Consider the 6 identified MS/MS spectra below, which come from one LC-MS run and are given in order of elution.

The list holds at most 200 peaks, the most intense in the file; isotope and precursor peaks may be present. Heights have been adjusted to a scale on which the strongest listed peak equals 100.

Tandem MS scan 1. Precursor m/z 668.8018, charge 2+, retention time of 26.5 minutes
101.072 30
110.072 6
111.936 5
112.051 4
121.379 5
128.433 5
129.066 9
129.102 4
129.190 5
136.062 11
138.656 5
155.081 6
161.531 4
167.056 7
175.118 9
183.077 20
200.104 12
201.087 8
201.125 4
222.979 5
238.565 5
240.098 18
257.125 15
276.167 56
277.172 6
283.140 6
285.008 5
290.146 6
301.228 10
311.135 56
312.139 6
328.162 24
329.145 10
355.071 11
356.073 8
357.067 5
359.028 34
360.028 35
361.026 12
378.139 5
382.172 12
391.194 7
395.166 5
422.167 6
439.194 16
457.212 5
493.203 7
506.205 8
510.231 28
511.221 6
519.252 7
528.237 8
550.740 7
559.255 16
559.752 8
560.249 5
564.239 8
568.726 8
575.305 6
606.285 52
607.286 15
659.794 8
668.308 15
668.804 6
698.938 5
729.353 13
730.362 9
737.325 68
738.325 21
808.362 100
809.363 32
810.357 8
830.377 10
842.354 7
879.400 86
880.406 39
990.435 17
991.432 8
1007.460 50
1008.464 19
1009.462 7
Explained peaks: 175.118 y1, 276.167 y2, 391.194 y3, 519.252 y4, 606.285 y5, 737.325 y6, 808.362 y7, 879.400 y8, 1007.460 y9, 201.087 b2, 329.145 b3, 528.237 b5, 990.435 y9-NH3, 559.255 y10-H2O^2+, 183.077 b2-H2O, 311.135 b3-H2O, 439.194 b4-H2O, 510.231 b5-H2O, 659.794 prec-NH3^2+, 200.104 int(AQ), 257.125 int(QQ), 328.162 int(AQQ), 101.072 Imm-Q, 277.172 y2 isotope, 312.139 b3-H2O isotope, 559.752 y10-H2O^2+ isotope, 560.249 y10-H2O^2+ 2nd isotope, 607.286 y5 isotope, 738.325 y6 isotope, 809.363 y7 isotope, 880.406 y8 isotope, 991.432 y9-NH3 isotope, 1008.464 y9 isotope, 1009.462 y9 2nd isotope
Peptide: EAQQAAMSQDTR at M+1 (prob. 99%)

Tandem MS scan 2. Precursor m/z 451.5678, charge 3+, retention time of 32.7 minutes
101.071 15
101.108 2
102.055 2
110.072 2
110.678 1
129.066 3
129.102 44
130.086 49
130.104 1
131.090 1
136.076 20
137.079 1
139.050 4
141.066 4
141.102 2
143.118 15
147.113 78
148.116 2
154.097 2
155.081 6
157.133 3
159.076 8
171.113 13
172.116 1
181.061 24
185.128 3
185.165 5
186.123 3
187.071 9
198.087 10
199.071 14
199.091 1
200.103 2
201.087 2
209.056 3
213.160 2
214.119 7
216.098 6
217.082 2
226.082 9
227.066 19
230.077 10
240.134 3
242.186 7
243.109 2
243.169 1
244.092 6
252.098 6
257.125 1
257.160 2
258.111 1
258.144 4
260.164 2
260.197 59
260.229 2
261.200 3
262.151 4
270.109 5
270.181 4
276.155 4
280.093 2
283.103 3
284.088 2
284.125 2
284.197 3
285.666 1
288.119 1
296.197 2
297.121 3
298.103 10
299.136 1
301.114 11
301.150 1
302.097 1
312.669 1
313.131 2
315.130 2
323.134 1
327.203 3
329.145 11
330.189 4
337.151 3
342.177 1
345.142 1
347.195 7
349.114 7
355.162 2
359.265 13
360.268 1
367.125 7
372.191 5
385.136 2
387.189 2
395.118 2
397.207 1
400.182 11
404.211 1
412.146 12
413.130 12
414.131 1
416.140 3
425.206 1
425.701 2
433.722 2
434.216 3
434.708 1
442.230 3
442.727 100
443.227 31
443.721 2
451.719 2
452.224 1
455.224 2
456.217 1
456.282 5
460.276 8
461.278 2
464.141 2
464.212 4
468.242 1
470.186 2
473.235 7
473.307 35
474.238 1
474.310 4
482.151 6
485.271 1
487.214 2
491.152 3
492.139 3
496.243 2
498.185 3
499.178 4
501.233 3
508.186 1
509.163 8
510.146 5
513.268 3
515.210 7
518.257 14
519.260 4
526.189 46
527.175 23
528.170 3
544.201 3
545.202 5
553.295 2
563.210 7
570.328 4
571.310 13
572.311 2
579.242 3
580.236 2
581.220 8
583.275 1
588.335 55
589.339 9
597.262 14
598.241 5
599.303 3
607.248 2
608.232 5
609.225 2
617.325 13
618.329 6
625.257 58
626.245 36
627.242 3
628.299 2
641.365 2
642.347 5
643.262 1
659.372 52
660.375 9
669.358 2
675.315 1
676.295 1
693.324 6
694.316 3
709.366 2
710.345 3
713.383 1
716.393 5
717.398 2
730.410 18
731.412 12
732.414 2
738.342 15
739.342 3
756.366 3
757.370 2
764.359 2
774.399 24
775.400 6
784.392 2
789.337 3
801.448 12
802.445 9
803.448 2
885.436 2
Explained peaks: 147.113 y1, 276.155 y2, 347.195 y3, 460.276 y4, 588.335 y5, 659.372 y6, 330.189 y6^2+, 716.393 y7, 257.160 b2, 473.235 b4, 693.324 b6, 764.359 b7, 129.102 y1-H2O, 130.086 y1-NH3, 258.144 y2-H2O, 570.328 y5-H2O, 571.310 y5-NH3, 285.666 y5-H2O^2+, 641.365 y6-H2O, 642.347 y6-NH3, 496.243 y9-NH3^2+, 240.134 b2-NH3, 455.224 b4-H2O, 675.315 b6-H2O, 676.295 b6-NH3, 101.108 a1, 257.125 int(GAQ), 345.142 int(QSE), 442.230 int(QLAE), 101.071 Imm-Q, 102.055 Imm-E, 136.076 Imm-Y, 130.104 y1-H2O isotope, 131.090 y1-NH3 isotope, 137.079 Imm-Y isotope, 148.116 y1 isotope, 461.278 y4 isotope, 474.238 b4 isotope, 572.311 y5-NH3 isotope, 589.339 y5 isotope, 660.375 y6 isotope, 717.398 y7 isotope
Peptide: KQSEYGAQLAEK at M+1 (prob. 99%)

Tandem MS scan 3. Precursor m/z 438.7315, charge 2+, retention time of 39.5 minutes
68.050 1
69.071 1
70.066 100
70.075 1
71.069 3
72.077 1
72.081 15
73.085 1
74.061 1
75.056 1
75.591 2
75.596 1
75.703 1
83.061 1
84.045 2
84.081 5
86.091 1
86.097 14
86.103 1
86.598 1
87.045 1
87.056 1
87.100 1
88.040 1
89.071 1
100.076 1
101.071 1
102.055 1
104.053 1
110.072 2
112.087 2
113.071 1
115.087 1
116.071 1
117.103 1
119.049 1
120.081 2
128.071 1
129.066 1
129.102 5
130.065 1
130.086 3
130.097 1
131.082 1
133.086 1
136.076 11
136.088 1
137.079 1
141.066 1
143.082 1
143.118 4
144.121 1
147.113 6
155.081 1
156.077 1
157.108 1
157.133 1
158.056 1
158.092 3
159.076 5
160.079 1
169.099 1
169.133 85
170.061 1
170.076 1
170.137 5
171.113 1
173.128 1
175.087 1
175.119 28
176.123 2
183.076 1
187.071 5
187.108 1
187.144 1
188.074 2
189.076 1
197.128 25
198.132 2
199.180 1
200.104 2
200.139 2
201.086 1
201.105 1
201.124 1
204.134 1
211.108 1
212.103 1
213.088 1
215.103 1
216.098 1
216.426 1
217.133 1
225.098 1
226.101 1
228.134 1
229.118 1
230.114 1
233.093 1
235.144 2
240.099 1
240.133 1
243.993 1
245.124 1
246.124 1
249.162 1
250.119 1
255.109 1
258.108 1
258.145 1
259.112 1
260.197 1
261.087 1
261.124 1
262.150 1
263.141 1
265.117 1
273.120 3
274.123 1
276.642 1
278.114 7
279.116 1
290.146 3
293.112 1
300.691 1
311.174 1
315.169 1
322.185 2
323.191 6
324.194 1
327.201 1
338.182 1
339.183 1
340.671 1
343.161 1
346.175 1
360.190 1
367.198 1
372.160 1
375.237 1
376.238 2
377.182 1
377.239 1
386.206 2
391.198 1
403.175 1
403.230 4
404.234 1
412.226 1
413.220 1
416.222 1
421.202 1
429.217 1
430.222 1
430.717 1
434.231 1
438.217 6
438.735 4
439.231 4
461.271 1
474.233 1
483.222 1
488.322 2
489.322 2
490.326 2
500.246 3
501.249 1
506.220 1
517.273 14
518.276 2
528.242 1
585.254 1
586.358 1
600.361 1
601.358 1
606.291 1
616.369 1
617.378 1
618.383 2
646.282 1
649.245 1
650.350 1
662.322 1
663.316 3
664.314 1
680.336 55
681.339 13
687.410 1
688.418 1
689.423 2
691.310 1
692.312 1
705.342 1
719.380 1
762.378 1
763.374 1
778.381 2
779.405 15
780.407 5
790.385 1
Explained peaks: 175.119 y1, 290.146 y2, 403.230 y3, 517.273 y4, 680.336 y5, 340.671 y5^2+, 779.405 y6, 197.128 b2, 360.190 b3, 474.233 b4, 157.108 y1-H2O, 158.092 y1-NH3, 273.120 y2-NH3, 386.206 y3-NH3, 500.246 y4-NH3, 662.322 y5-H2O, 663.316 y5-NH3, 762.378 y6-NH3, 169.133 a2, 430.222 prec-NH3^2+, 438.735 prec^2+, 200.139 int(NI-CO), 201.124 int(ID-CO), 228.134 int(NI), 229.118 int(ID), 235.144 int(VY-CO), 250.119 int(YN-CO), 263.141 int(VY), 278.114 int(YN), 343.161 int(NID), 377.182 int(VYN), 391.198 int(YNI), 70.066 Imm-P, 72.081 Imm-V, 86.097 Imm-L/I, 87.056 Imm-N, 88.040 Imm-D, 112.087 Imm-R-NH3, 136.076 Imm-Y, 71.069 Imm-P isotope, 73.085 Imm-V isotope, 137.079 Imm-Y isotope, 170.137 a2 isotope, 176.123 y1 isotope, 198.132 b2 isotope, 274.123 y2-NH3 isotope, 279.116 int(YN) isotope, 404.234 y3 isotope, 501.249 y4-NH3 isotope, 518.276 y4 isotope, 664.314 y5-NH3 isotope, 681.339 y5 isotope, 780.407 y6 isotope
Peptide: PVYNIDR (prob. 99%)

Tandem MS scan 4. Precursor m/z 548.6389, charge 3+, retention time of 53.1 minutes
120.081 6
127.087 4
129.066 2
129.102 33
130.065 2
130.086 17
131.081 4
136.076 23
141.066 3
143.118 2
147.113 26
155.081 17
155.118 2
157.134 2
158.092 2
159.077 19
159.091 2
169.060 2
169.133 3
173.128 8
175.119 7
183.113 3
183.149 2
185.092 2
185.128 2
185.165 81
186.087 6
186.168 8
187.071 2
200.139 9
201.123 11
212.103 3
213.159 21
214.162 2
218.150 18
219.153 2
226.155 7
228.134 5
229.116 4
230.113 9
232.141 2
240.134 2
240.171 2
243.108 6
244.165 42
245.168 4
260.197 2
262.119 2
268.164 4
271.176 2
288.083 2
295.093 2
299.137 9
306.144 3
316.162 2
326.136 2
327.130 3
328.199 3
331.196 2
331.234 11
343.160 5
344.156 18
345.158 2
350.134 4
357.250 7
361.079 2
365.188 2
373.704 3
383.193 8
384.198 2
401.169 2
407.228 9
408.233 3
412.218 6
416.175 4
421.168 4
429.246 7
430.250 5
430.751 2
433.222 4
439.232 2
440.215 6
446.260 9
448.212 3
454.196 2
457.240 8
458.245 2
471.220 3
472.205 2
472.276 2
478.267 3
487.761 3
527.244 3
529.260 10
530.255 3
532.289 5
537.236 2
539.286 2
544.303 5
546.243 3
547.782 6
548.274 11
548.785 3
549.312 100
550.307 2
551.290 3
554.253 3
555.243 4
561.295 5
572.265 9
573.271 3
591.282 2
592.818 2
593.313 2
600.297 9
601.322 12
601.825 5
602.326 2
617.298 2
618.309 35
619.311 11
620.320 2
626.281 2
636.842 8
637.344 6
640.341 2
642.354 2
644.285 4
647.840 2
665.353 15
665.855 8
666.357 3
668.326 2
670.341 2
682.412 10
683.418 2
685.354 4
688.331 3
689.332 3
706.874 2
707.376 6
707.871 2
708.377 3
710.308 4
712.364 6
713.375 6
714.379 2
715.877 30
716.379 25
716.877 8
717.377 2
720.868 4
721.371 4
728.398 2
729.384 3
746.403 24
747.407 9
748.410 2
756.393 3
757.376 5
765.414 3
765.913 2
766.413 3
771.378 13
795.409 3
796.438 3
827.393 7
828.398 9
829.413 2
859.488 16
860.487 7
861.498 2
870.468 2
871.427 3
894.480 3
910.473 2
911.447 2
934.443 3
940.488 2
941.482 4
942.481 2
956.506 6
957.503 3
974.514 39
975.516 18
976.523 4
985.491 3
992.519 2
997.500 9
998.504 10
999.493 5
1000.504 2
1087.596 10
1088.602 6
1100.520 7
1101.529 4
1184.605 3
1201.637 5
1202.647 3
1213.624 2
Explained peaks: 147.113 y1, 218.150 y2, 331.234 y3, 446.260 y4, 618.309 y6, 746.403 y7, 373.704 y7^2+, 859.488 y8, 974.514 y9, 487.761 y9^2+, 1087.596 y10, 544.303 y10^2+, 1201.637 y11, 601.322 y11^2+, 636.842 y12^2+, 665.353 y13^2+, 715.877 y14^2+, 765.414 y15^2+, 213.159 b2, 713.375 b14^2+, 129.102 y1-H2O, 130.086 y1-NH3, 200.139 y2-H2O, 201.123 y2-NH3, 600.297 y6-H2O, 728.398 y7-H2O, 729.384 y7-NH3, 956.506 y9-H2O, 1184.605 y11-NH3, 706.874 y14-H2O^2+, 539.286 b6-NH3, 766.413 b8-H2O, 647.840 b13-H2O^2+, 185.165 a2, 129.066 int(GA), 131.081 int(TG-CO), 141.066 int(TG-H2O), 157.134 int(IA-CO), 158.092 int(AN-CO), 159.077 int(TG), 185.128 int(IA), 186.087 int(AN), 212.103 int(TGA-H2O), 228.134 int(NI), 229.116 int(ID), 230.113 int(TGA), 243.108 int(GAN), 288.083 int(GDD), 343.160 int(NID), 344.156 int(TGAN), 401.169 int(GDDI), 416.175 int(KGDD), 186.168 a2 isotope, 214.162 b2 isotope, 219.153 y2 isotope, 345.158 int(TGAN) isotope, 601.825 y11^2+ isotope, 602.326 y11^2+ 2nd isotope, 619.311 y6 isotope, 620.320 y6 2nd isotope, 637.344 y12^2+ isotope, 665.855 y13^2+ isotope, 666.357 y13^2+ 2nd isotope, 707.376 y14-H2O^2+ isotope, 707.871 y14-H2O^2+ 2nd isotope, 708.377 y14-H2O^2+ 3rd isotope, 716.379 y14^2+ isotope, 716.877 y14^2+ 2nd isotope, 717.377 y14^2+ 3rd isotope, 747.407 y7 isotope, 748.410 y7 2nd isotope, 765.913 y15^2+ isotope, 860.487 y8 isotope, 861.498 y8 2nd isotope, 957.503 y9-H2O isotope, 975.516 y9 isotope, 976.523 y9 2nd isotope, 1088.602 y10 isotope, 1202.647 y11 isotope
Peptide: LVTGANIDIKGDDIAK at M+1 (prob. 99%)

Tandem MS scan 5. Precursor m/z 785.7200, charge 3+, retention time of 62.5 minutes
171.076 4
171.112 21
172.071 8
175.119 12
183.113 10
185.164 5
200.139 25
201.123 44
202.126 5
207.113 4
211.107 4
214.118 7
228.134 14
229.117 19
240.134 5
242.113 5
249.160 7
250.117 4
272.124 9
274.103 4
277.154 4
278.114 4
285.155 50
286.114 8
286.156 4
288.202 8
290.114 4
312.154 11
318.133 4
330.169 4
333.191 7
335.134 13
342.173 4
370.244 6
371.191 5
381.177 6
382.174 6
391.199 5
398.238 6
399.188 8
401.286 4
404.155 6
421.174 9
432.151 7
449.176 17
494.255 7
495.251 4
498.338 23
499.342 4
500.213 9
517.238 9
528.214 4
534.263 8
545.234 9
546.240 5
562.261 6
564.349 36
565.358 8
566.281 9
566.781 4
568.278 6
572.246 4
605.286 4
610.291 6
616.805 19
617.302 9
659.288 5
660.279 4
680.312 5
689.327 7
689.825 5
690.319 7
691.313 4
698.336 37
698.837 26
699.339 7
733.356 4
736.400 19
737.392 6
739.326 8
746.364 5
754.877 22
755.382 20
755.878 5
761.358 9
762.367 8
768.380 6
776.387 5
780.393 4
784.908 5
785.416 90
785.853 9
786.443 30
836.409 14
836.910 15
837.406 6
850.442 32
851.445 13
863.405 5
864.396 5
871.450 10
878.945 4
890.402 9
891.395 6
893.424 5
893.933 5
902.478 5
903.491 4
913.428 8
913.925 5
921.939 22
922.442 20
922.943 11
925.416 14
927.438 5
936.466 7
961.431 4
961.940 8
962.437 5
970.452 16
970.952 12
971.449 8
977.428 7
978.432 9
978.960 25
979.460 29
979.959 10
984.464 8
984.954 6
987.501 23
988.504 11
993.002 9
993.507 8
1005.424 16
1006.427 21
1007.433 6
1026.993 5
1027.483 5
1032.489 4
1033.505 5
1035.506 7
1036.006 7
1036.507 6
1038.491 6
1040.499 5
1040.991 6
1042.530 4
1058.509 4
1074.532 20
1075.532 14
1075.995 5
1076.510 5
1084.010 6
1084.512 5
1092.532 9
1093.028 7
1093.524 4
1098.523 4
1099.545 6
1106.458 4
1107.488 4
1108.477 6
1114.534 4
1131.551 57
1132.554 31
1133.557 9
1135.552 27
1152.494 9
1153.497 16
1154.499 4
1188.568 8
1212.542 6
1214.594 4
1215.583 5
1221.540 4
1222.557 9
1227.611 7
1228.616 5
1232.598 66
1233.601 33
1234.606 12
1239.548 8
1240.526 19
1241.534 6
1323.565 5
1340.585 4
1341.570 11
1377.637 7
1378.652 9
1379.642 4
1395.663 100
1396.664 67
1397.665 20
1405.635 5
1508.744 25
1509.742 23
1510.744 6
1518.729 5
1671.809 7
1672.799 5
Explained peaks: 175.119 y1, 288.202 y2, 401.286 y3, 564.349 y4, 736.400 y6, 850.442 y7, 987.501 y8, 494.255 y8^2+, 1074.532 y9, 1131.551 y10, 566.281 y10^2+, 1232.598 y11, 616.805 y11^2+, 1395.663 y12, 698.336 y12^2+, 1508.744 y13, 754.877 y13^2+, 1671.809 y14, 836.409 y14^2+, 893.424 y15^2+, 921.939 y16^2+, 978.960 y17^2+, 1035.506 y18^2+, 1092.532 y19^2+, 171.112 b2, 285.155 b3, 398.238 b4, 977.428 b18^2+, 1114.534 y10-NH3, 1214.594 y11-H2O, 1215.583 y11-NH3, 689.327 y12-H2O^2+, 746.364 y13-NH3^2+, 913.428 y16-NH3^2+, 970.452 y17-NH3^2+, 1026.993 y18-NH3^2+, 1084.010 y19-NH3^2+, 495.251 b5-NH3, 370.244 a4, 172.071 int(NG), 200.139 int(NL-CO), 214.118 int(VN), 228.134 int(NL), 249.160 int(YI-CO), 250.117 int(NY-CO), 277.154 int(YI), 278.114 int(NY), 286.114 int(NGN), 335.134 int(GNY), 391.199 int(NYI), 449.176 int(NGNY), 286.156 b3 isotope, 565.358 y4 isotope, 566.781 y10^2+ isotope, 617.302 y11^2+ isotope, 689.825 y12-H2O^2+ isotope, 698.837 y12^2+ isotope, 699.339 y12^2+ 2nd isotope, 755.382 y13^2+ isotope, 755.878 y13^2+ 2nd isotope, 836.910 y14^2+ isotope, 837.406 y14^2+ 2nd isotope, 851.445 y7 isotope, 893.933 y15^2+ isotope, 913.925 y16-NH3^2+ isotope, 922.442 y16^2+ isotope, 922.943 y16^2+ 2nd isotope, 970.952 y17-NH3^2+ isotope, 971.449 y17-NH3^2+ 2nd isotope, 979.460 y17^2+ isotope, 979.959 y17^2+ 2nd isotope, 988.504 y8 isotope, 1036.006 y18^2+ isotope, 1036.507 y18^2+ 2nd isotope, 1075.532 y9 isotope, 1084.512 y19-NH3^2+ isotope, 1093.028 y19^2+ isotope, 1093.524 y19^2+ 2nd isotope, 1132.554 y10 isotope, 1133.557 y10 2nd isotope, 1233.601 y11 isotope, 1234.606 y11 2nd isotope, 1396.664 y12 isotope, 1397.665 y12 2nd isotope, 1509.742 y13 isotope, 1510.744 y13 2nd isotope, 1672.799 y14 isotope
Peptide: AVNLNGNYIYTGSHNGDYIIR at M+1 (prob. 99%)

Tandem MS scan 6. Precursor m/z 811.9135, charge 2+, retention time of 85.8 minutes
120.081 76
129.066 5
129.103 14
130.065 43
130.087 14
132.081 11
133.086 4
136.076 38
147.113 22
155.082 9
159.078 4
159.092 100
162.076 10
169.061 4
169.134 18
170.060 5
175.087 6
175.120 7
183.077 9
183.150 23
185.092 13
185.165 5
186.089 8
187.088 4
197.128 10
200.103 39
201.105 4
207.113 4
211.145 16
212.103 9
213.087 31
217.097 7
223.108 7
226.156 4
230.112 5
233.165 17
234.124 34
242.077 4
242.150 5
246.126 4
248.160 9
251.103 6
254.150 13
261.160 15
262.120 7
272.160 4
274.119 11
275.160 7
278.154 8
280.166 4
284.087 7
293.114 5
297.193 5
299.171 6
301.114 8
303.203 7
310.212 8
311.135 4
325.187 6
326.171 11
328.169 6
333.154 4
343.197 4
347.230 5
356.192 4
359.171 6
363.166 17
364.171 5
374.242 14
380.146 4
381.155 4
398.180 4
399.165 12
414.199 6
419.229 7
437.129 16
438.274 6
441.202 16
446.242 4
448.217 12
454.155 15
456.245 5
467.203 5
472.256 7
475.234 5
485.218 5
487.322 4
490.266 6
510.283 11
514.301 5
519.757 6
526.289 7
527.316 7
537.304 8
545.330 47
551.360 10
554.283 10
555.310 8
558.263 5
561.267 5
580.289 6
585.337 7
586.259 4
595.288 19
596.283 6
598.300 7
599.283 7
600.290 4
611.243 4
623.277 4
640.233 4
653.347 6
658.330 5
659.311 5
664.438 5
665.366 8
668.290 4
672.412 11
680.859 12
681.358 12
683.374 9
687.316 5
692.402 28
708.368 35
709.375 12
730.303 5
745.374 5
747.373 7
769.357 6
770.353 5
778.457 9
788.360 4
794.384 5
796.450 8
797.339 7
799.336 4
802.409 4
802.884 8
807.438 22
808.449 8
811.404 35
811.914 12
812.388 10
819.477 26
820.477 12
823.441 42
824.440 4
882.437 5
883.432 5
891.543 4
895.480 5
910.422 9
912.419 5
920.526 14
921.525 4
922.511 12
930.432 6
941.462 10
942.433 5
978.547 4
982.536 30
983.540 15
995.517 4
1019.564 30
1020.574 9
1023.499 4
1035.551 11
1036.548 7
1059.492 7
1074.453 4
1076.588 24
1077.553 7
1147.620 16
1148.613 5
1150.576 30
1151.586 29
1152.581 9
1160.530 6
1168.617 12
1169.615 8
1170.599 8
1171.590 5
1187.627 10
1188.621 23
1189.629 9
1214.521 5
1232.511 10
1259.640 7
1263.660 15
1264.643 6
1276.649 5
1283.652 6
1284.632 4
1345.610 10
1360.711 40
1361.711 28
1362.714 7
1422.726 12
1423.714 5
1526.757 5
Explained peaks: 175.120 y1, 448.217 y4, 595.288 y5, 708.368 y6, 807.438 y7, 920.526 y8, 1035.551 y9, 1150.576 y10, 1263.660 y11, 1360.711 y12, 680.859 y12^2+, 262.120 b2, 359.171 b3, 472.256 b4, 234.124 a2, 802.409 prec-H2O^2+, 326.171 int(PLD), 441.202 int(PLDD), 554.283 int(PLDDL), 120.081 Imm-F, 681.358 y12^2+ isotope, 709.375 y6 isotope, 808.449 y7 isotope, 921.525 y8 isotope, 1036.548 y9 isotope, 1151.586 y10 isotope, 1152.581 y10 2nd isotope, 1361.711 y12 isotope, 1362.714 y12 2nd isotope
Peptide: NFPLDDLVLFGSER at M+1 (prob. 99%)

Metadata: Organism: Segatella baroniae B14. Protein extraction, SDS-PAGE, in-gel tryptic digest, STAGE tips; nano-LC (C18, 110 min gradient) on Q Exactive HF-X, label-free quantification with MaxQuant. The proteins were cleaved with trypsin. Fragmentation | HCD.